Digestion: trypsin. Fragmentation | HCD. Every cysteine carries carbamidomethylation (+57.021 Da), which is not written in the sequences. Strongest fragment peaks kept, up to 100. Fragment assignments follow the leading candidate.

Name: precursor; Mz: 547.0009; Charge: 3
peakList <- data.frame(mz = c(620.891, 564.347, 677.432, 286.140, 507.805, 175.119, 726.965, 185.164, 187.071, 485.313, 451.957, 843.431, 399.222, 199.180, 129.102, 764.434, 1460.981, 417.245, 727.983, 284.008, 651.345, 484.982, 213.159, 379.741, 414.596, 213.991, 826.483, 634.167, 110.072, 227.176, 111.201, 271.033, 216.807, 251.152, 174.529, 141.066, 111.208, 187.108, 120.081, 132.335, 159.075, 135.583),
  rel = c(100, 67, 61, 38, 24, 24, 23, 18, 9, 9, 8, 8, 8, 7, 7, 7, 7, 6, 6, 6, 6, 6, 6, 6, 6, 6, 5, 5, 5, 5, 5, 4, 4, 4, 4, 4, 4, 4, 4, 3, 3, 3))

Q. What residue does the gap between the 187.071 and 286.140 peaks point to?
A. The separation is 99.069, consistent with valine (V) at residue mass 99.068.

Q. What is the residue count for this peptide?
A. 14 residues long.

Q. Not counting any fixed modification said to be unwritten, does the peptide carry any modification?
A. The answer is no.

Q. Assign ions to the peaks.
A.
a2: 159.075
y1: 175.119
internal-VL-CO: 185.164
b2: 187.071
internal-LL-CO: 199.180
internal-VL: 213.159
internal-LL: 227.176
b3: 286.140
b4: 399.222
y3: 417.245
y11+++: 451.957
y12+++: 484.982
y12+++ M+1: 485.313
y8++: 507.805
y9++: 564.347
y10++: 620.891
y11++: 677.432
y12++: 726.965

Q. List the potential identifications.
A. ADVLLLKEALRLER, 99%